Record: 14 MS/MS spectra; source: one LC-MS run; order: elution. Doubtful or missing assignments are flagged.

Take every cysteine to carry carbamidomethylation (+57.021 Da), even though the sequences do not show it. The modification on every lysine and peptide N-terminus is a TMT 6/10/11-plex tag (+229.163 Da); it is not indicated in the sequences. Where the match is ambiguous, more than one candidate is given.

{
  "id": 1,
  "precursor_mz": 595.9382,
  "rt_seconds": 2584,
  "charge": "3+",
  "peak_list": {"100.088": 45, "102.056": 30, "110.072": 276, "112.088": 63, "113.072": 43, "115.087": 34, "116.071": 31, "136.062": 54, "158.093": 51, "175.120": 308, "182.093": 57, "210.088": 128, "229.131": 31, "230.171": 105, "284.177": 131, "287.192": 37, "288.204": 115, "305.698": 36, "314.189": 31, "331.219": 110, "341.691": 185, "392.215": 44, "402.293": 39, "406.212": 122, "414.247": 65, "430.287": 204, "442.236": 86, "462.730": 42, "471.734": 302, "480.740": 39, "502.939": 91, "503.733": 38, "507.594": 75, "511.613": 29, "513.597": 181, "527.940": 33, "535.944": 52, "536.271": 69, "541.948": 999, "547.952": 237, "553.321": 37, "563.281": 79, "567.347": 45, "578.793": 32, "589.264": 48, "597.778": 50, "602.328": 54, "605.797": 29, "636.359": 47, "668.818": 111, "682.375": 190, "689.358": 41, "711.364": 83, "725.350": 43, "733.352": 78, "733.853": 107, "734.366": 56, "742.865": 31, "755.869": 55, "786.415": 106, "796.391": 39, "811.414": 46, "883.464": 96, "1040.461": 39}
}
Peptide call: TVHDECM[+15.9949]RGS[+79.9663]LR
Estimated probability: 0.99
Could also be: nothing close
Bonds covered: 7 of 11
Ion assignments:
* 102.056 = immonium E
* 110.072 = immonium H
* 112.088 = immonium R-NH3
* 158.093 = y1-NH3
* 175.120 = y1
* 230.171 = cleaved tag
* 284.177 = b3^2+
* 288.204 = y2
* 331.219 = b1
* 341.691 = b4^2+
* 402.293 = a2
* 406.212 = b5^2+
* 414.247 = y4-H3PO4
* 430.287 = b2
* 503.733 = y8-H3PO4^2+
* 563.281 = precursor-H3PO4^3+
* 567.347 = b3
* 682.375 = b4
* 811.414 = b5

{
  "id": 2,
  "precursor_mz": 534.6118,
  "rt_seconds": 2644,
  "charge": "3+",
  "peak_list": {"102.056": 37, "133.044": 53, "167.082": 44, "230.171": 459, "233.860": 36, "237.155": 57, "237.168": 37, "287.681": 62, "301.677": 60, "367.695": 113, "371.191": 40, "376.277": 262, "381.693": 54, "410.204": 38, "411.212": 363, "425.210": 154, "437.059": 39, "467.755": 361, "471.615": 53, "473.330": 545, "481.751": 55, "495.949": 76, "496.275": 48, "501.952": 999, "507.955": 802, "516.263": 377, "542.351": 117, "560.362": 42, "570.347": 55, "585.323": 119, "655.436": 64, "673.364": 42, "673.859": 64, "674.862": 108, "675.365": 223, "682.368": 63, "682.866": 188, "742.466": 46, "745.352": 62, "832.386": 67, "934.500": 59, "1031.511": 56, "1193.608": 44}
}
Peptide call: SRECSLS[+79.9663]PK
Estimated probability: 0.99
Could also be: nothing close
Bonds covered: 7 of 8
Ion assignments:
* 102.056 = immonium E
* 133.044 = immonium C(cam)
* 230.171 = cleaved tag
* 237.155 = b2^2+
* 237.168 = y2^2+
* 301.677 = b3^2+
* 376.277 = y1
* 381.693 = b4^2+
* 425.210 = b5^2+
* 473.330 = y2
* 481.751 = b6^2+
* 501.952 = precursor-H3PO4^3+
* 516.263 = b7-H3PO4^2+
* 542.351 = y3-H3PO4
* 585.323 = b3-NH3
* 655.436 = y4-H3PO4
* 742.466 = y5-H3PO4
* 745.352 = b4-NH3
* 832.386 = b5-NH3
* 1031.511 = b7-H3PO4

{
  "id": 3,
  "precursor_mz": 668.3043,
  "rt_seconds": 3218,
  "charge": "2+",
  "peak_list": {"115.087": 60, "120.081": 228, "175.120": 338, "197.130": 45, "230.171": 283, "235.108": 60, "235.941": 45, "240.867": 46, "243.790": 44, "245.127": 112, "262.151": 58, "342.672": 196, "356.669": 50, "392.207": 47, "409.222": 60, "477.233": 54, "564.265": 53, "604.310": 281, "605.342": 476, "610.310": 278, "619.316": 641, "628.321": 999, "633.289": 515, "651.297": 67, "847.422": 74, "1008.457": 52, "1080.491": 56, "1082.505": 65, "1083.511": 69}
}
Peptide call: SCSS[+79.9663]PVFSR
Estimated probability: 0.99
Could also be: nothing close
Bonds covered: 6 of 8
Ion assignments:
* 120.081 = immonium F
* 175.120 = y1
* 197.130 = internal-PV
* 230.171 = cleaved tag
* 235.108 = internal-FS
* 245.127 = y2-NH3
* 262.151 = y2
* 409.222 = y3
* 477.233 = b2
* 564.265 = b3
* 605.342 = y5
* 619.316 = precursor-H3PO4^2+
* 633.289 = b4-H3PO4

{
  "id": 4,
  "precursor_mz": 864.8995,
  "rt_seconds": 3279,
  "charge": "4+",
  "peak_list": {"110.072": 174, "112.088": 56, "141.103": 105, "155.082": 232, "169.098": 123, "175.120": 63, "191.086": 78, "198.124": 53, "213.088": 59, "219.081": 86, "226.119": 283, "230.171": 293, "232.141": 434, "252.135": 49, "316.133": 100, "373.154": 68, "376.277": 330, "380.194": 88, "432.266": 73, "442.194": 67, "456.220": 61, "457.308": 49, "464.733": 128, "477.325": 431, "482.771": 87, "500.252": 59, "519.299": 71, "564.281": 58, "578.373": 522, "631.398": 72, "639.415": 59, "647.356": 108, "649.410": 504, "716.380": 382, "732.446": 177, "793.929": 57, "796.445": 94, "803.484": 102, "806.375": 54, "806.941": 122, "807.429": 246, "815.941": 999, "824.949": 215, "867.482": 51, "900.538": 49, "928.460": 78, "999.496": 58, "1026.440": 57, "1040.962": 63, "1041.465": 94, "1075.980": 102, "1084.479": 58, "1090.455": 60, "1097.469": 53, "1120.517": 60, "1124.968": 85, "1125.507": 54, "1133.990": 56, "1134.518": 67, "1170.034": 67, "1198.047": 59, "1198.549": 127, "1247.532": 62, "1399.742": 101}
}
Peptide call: TTSQS[+79.9663]PDAQASCGHPQTDSVAGPAM[+15.9949]ATTK
Estimated probability: 0.99
Could also be: nothing close
Bonds covered: 12 of 28
Ion assignments:
* 110.072 = immonium H
* 226.119 = internal-AGP
* 230.171 = cleaved tag
* 316.133 = internal-PAM[+15.9949]
* 373.154 = internal-GPAM[+15.9949]
* 376.277 = y1
* 432.266 = b2
* 442.194 = internal-PQTD
* 477.325 = y2
* 482.771 = y7^2+
* 519.299 = b3
* 578.373 = y3
* 631.398 = y4-H2O
* 647.356 = b4
* 649.410 = y4
* 716.380 = b5-H3PO4
* 732.446 = y5-CH4SO
* 796.445 = y5
* 803.484 = y6-CH4SO
* 867.482 = y6
* 900.538 = y7-CH4SO
* 928.460 = b7-H3PO4
* 999.496 = b8-H3PO4
* 1026.440 = b7
* 1040.962 = b18-H3PO4^2+
* 1041.465 = b18-H3PO4^2+ isotope
* 1084.479 = b19-H3PO4^2+
* 1097.469 = b8
* 1198.047 = b22-H3PO4^2+
* 1198.549 = b22-H3PO4^2+ isotope

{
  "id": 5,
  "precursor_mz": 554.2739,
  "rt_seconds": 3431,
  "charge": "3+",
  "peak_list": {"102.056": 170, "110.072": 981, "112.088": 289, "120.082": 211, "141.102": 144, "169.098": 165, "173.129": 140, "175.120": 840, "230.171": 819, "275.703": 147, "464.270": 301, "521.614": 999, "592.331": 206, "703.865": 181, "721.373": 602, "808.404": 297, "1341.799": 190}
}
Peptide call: SFQESLGQGS[+79.9663]RR
Estimated probability: 0.85
Could also be: nothing close
Bonds covered: 5 of 11
Ion assignments:
* 102.056 = immonium E
* 112.088 = immonium R-NH3
* 120.082 = immonium F
* 175.120 = y1
* 230.171 = cleaved tag
* 464.270 = b2
* 521.614 = precursor-H3PO4^3+
* 592.331 = b3
* 721.373 = b4
* 808.404 = b5

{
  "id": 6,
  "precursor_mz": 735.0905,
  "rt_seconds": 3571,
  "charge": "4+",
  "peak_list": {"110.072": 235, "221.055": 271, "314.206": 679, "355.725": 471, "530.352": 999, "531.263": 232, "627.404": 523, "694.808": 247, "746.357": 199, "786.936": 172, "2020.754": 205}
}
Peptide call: EGDGASHTSQGCVESAEPTT[+79.9663]PPGK
Estimated probability: 0.40
Could also be: EGDGASHTS[+79.9663]QGCVESAEPTTPPGK 0.05; EGDGASHTSQGCVES[+79.9663]AEPTTPPGK 0.05; EGDGASHT[+79.9663]SQGCVESAEPTTPPGK 0.05
Too few site-determining ions to place the modification firmly.
Ion assignments, assuming the first:
* 110.072 = immonium H
* 314.206 = y4^2+
* 355.725 = y5-H3PO4^2+
* 530.352 = y3
* 531.263 = b3
* 627.404 = y4
* 746.357 = b6

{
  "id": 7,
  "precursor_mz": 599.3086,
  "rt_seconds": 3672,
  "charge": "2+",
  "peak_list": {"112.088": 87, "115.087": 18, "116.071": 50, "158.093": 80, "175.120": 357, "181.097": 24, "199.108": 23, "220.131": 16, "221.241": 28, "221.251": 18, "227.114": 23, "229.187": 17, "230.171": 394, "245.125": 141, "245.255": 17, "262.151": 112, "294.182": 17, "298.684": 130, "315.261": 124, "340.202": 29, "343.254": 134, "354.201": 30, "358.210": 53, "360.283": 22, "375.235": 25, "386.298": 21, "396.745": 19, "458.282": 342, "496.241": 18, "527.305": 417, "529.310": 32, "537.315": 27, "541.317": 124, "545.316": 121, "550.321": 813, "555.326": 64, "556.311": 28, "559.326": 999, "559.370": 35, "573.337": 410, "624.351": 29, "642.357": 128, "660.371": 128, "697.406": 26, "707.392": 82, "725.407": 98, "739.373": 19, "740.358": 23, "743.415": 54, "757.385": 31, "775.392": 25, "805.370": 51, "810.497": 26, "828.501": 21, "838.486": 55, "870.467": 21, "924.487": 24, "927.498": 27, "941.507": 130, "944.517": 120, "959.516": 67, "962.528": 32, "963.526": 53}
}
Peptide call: LDS[+79.9663]PTLSR
Estimated probability: 0.99
Could also be: nothing close
Bonds covered: 6 of 7
Ion assignments:
* 112.088 = immonium R-NH3
* 158.093 = y1-NH3
* 175.120 = y1
* 181.097 = internal-PT-H2O
* 199.108 = internal-PT
* 230.171 = cleaved tag
* 245.125 = y2-NH3
* 262.151 = y2
* 315.261 = a1
* 343.254 = b1
* 358.210 = y3-NH3
* 375.235 = y3
* 458.282 = b2
* 527.305 = b3-H3PO4
* 550.321 = precursor-H3PO4^2+
* 555.326 = y5-H2O
* 556.311 = y5-NH3
* 573.337 = y5
* 624.351 = b4-H3PO4
* 642.357 = y6-H3PO4
* 725.407 = b5-H3PO4
* 757.385 = y7-H3PO4
* 805.370 = b5-H2O
* 838.486 = b6-H3PO4

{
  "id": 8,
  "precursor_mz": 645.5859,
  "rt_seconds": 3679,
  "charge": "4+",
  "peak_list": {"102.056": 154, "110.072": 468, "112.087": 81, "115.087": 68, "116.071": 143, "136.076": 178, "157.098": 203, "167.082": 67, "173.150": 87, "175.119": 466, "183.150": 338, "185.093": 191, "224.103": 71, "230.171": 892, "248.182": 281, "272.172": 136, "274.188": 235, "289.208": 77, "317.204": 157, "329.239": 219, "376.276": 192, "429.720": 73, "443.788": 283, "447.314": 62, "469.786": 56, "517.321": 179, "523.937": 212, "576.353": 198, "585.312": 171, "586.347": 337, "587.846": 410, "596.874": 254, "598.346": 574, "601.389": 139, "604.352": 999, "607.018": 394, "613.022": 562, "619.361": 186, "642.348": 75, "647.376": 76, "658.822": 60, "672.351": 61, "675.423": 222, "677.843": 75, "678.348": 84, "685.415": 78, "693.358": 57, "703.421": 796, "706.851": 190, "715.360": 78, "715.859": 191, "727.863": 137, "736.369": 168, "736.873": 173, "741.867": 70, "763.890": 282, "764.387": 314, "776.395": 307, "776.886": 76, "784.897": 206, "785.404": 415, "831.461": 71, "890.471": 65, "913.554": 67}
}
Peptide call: VTSSVPLPSGGTSS[+79.9663]PSRGRGEVR
Estimated probability: 0.45
Could also be: VTSSVPLPSGGTSSPS[+79.9663]RGRGEVR 0.25; VTSSVPLPSGGTS[+79.9663]SPSRGRGEVR 0.15
Too few site-determining ions to place the modification firmly.
Ion assignments, assuming the first:
* 102.056 = immonium E
* 112.087 = immonium R-NH3
* 175.119 = y1
* 230.171 = cleaved tag
* 274.188 = y2
* 329.239 = b1
* 517.321 = b3
* 576.353 = a4
* 585.312 = y11-H3PO4^2+
* 586.347 = b4-H2O
* 598.346 = y5-H2O
* 604.352 = b4
* 675.423 = a5
* 685.415 = b5-H2O
* 703.421 = b5
* 736.369 = y15-H3PO4^2+
* 736.873 = y15-H3PO4^2+ isotope
* 784.897 = y16-H3PO4^2+
* 913.554 = b7

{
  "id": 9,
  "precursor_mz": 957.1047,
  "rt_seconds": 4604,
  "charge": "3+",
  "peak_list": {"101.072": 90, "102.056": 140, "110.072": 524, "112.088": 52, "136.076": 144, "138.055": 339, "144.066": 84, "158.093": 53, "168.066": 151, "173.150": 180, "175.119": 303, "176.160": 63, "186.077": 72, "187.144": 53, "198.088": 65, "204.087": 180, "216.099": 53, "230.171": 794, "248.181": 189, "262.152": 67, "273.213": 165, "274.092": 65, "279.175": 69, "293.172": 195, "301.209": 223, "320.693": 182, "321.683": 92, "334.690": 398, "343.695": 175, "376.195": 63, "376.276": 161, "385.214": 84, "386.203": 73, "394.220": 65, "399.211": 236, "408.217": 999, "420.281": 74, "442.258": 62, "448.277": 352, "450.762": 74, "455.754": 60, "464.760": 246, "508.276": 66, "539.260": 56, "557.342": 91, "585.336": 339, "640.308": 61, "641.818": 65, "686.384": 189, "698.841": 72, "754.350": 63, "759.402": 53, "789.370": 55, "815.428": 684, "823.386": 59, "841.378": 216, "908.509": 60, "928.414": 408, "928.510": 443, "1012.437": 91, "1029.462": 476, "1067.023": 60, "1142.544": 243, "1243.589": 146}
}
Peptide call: AFHTEISSS[+79.9663]ENNTLTSSNTYNSR
Estimated probability: 0.50
Could also be: AFHTEISS[+79.9663]SENNTLTSSNTYNSR 0.45
Too few site-determining ions to place the modification firmly.
Ion assignments, assuming the first:
* 102.056 = immonium E
* 110.072 = immonium H
* 112.088 = immonium R-NH3
* 136.076 = immonium Y
* 158.093 = y1-NH3
* 175.119 = y1
* 198.088 = internal-NT-H2O
* 216.099 = internal-NT
* 230.171 = cleaved tag
* 262.152 = y2
* 273.213 = a1
* 293.172 = b3^2+
* 301.209 = b1
* 334.690 = b4-H2O^2+
* 343.695 = b4^2+
* 376.195 = y3
* 399.211 = b5-H2O^2+
* 408.217 = b5^2+
* 420.281 = a2
* 448.277 = b2
* 455.754 = b6-H2O^2+
* 464.760 = b6^2+
* 508.276 = b7^2+
* 539.260 = y4
* 557.342 = a3
* 585.336 = b3
* 640.308 = y5
* 686.384 = b4
* 754.350 = y6
* 815.428 = b5
* 841.378 = y7
* 928.414 = y8
* 928.510 = b6
* 1012.437 = y9-NH3
* 1029.462 = y9
* 1142.544 = y10
* 1243.589 = y11

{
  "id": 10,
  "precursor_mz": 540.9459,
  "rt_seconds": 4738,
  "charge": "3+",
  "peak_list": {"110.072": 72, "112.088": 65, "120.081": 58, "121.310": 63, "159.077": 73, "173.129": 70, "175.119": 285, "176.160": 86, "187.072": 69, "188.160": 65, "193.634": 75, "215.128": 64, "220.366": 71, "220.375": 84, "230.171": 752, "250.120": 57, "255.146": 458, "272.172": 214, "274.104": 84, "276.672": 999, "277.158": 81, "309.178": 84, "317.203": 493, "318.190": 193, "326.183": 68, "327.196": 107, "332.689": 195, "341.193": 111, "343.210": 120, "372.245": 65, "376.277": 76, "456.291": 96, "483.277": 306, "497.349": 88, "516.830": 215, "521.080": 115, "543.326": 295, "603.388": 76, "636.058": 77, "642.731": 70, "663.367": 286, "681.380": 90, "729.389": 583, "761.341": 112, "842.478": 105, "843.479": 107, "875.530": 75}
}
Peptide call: SPS[+79.9663]PTLGESLAPR
Estimated probability: 0.98
Could also be: nothing close
Bonds covered: 8 of 12
Ion assignments:
* 112.088 = immonium R-NH3
* 159.077 = internal-GE-CO
* 175.119 = y1
* 187.072 = internal-GE
* 230.171 = cleaved tag
* 255.146 = y2-NH3
* 272.172 = y2
* 274.104 = internal-GES
* 317.203 = b1
* 326.183 = y3-NH3
* 343.210 = y3
* 456.291 = y4
* 483.277 = b3-H3PO4
* 543.326 = y5
* 681.380 = b5-H3PO4
* 729.389 = y7
* 761.341 = b5-H2O
* 842.478 = y8
* 843.479 = y8 isotope

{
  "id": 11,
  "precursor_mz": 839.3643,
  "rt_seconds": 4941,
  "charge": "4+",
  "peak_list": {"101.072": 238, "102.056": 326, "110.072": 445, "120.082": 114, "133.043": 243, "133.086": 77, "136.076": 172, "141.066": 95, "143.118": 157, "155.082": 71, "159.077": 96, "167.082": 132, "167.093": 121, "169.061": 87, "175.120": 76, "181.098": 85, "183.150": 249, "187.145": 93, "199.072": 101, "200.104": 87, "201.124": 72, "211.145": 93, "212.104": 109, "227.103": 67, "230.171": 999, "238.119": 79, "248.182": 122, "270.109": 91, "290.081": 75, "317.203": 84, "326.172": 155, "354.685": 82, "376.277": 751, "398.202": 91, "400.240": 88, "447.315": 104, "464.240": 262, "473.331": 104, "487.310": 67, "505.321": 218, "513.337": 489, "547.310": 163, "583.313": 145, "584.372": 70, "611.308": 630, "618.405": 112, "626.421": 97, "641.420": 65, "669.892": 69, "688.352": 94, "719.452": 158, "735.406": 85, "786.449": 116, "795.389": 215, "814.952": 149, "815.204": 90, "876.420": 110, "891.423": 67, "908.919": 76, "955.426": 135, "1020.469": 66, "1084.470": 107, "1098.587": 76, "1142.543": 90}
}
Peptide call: SM[+15.9949]FPSCEGTAQPLDNSM[+15.9949]GDS[+79.9663]DCLHK
Estimated probability: 0.35
Could also be: SM[+15.9949]FPSCEGT[+79.9663]AQPLDNSM[+15.9949]GDSDCLHK 0.30; SM[+15.9949]FPSCEGTAQPLDNS[+79.9663]M[+15.9949]GDSDCLHK 0.25
Too few site-determining ions to place the modification firmly.
Ion assignments, assuming the first:
* 101.072 = immonium Q
* 102.056 = immonium E
* 110.072 = immonium H
* 120.082 = immonium F
* 133.043 = immonium C(cam)
* 230.171 = cleaved tag
* 317.203 = b1
* 326.172 = internal-PLD
* 376.277 = y1
* 398.202 = internal-TAQP
* 400.240 = b2-CH4SO
* 464.240 = b2
* 513.337 = y2
* 547.310 = b3-CH4SO
* 583.313 = a3
* 611.308 = b3
* 626.421 = y3
* 786.449 = y4
* 795.389 = b5
* 891.423 = b6-CH4SO
* 955.426 = b6
* 1020.469 = b7-CH4SO
* 1084.470 = b7
* 1142.543 = y8-H3PO4

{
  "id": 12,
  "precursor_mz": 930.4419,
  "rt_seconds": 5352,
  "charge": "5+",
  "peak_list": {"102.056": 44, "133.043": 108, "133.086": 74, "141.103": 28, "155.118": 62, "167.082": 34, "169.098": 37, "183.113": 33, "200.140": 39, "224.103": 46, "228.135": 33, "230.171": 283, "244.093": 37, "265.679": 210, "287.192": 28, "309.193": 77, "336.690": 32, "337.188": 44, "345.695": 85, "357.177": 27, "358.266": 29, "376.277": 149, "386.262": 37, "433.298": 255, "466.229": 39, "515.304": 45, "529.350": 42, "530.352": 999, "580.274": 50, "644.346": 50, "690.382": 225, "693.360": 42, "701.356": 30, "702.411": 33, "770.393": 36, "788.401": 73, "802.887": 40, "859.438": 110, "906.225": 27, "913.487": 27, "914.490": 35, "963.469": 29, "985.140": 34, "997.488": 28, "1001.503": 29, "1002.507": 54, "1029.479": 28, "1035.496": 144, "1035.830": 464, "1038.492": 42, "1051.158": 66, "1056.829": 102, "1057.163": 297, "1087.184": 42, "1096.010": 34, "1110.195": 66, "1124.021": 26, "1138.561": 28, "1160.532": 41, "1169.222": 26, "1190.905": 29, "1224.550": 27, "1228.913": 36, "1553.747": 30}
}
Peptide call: GVEEGSAPAGCGFRPASSENEEM[+15.9949]KTDPGS[+79.9663]IENLCPGK
Estimated probability: 0.45
Could also be: GVEEGSAPAGCGFRPASSENEEM[+15.9949]KT[+79.9663]DPGSIENLCPGK 0.30; GVEEGSAPAGCGFRPAS[+79.9663]SENEEM[+15.9949]KTDPGSIENLCPGK 0.05
Too few site-determining ions to place the modification firmly.
Ion assignments, assuming the first:
* 102.056 = immonium E
* 133.043 = immonium C(cam)
* 141.103 = internal-AP-CO
* 169.098 = internal-AP
* 200.140 = internal-NL-CO
* 228.135 = internal-NL
* 230.171 = cleaved tag
* 244.093 = internal-EN
* 265.679 = y3^2+
* 287.192 = b1
* 345.695 = y4^2+
* 357.177 = internal-IEN
* 358.266 = a2
* 376.277 = y1
* 386.262 = b2
* 433.298 = y2
* 515.304 = b3
* 530.352 = y3
* 644.346 = b4
* 690.382 = y4
* 770.393 = b6-H2O
* 788.401 = b6
* 802.887 = b14^2+
* 859.438 = b7
* 1029.479 = b19-H2O^2+
* 1038.492 = b19^2+
* 1056.829 = b26^3+
* 1057.163 = b26^3+ isotope
* 1224.550 = b22^2+

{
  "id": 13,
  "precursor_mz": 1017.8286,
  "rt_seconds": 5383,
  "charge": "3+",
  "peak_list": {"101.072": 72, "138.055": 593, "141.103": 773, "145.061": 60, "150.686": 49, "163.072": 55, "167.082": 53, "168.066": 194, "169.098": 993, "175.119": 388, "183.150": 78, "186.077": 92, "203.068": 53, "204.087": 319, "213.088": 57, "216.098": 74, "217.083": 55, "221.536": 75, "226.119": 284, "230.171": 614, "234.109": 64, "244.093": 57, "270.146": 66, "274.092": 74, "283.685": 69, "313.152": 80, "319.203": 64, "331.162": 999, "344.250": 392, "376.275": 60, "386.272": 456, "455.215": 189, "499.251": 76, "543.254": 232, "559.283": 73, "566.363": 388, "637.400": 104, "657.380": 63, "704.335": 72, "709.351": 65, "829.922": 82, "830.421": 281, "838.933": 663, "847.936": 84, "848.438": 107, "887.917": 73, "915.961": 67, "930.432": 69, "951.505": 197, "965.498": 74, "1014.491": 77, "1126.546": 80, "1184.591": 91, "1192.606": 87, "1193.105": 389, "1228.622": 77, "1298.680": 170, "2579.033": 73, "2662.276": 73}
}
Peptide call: RPT[+79.9663]APSTPDSSRPDPGVPLEDAPAPAGS
Estimated probability: 0.80
Could also be: nothing close
Ion assignments:
* 145.061 = y2-H2O
* 163.072 = y2
* 216.098 = y3-H2O
* 226.119 = internal-PAG
* 230.171 = cleaved tag
* 234.109 = y3
* 283.685 = b3-H3PO4^2+
* 313.152 = y4-H2O
* 319.203 = b4-H3PO4^2+
* 331.162 = y4
* 386.272 = b1
* 455.215 = internal-PLED
* 499.251 = y6
* 543.254 = internal-PDSSR
* 559.283 = b8^2+
* 566.363 = b3-H3PO4
* 637.400 = b4-H3PO4
* 838.933 = b14-H3PO4^2+
* 887.917 = b14^2+
* 965.498 = b17-H3PO4^2+
* 1014.491 = b17^2+
* 1192.606 = b21-H3PO4^2+

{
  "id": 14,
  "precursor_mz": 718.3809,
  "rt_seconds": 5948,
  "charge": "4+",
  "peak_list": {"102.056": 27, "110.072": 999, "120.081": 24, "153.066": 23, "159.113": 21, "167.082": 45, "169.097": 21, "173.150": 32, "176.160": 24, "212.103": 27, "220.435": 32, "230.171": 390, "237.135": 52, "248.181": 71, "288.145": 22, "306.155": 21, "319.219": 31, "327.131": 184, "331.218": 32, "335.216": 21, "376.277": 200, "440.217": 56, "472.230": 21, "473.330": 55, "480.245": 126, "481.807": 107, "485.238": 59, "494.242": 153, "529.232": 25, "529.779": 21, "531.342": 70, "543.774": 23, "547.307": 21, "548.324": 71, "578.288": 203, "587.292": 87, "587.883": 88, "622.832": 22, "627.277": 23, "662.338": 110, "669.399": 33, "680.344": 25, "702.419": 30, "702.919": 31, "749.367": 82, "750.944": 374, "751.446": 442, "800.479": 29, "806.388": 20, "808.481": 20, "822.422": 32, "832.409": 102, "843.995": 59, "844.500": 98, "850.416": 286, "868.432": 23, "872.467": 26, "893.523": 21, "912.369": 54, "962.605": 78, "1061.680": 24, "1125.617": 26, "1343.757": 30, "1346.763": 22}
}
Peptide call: TFSDS[+79.9663]THVSVPNDIVGKGDK
Estimated probability: 0.70
Could also be: TFS[+79.9663]DSTHVSVPNDIVGKGDK 0.15; TFSDST[+79.9663]HVSVPNDIVGKGDK 0.10
Too few site-determining ions to place the modification firmly.
Ion assignments, assuming the first:
* 110.072 = immonium H
* 120.081 = immonium F
* 212.103 = internal-PN
* 230.171 = cleaved tag
* 237.135 = internal-HV
* 327.131 = internal-PND
* 331.218 = b1
* 376.277 = y1
* 440.217 = internal-PNDI
* 481.807 = y5^2+
* 494.242 = b7-H3PO4^2+
* 531.342 = y6^2+
* 543.774 = b8-H3PO4^2+
* 547.307 = b3-H2O
* 548.324 = y3
* 587.292 = b9-H3PO4^2+
* 587.883 = y7^2+
* 627.277 = b9-H2O^2+
* 662.338 = b4-H2O
* 680.344 = b4
* 702.419 = y9^2+
* 702.919 = y9^2+ isotope
* 749.367 = b5-H3PO4
* 750.944 = y10^2+
* 751.446 = y10^2+ isotope
* 800.479 = y11^2+
* 832.409 = b19^3+
* 843.995 = y12^2+
* 844.500 = y12^2+ isotope
* 850.416 = b6-H3PO4
* 893.523 = y13^2+
* 962.605 = y5
* 1061.680 = y6

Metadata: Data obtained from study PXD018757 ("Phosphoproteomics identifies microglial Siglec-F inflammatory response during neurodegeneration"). Sample origin: Mus musculus. Recorded for this sample: method: TMT labelled, phosphopeptide enrichment, LC-MS/MS. The proteins had been digested by trypsin. Acquired with HCD fragmentation.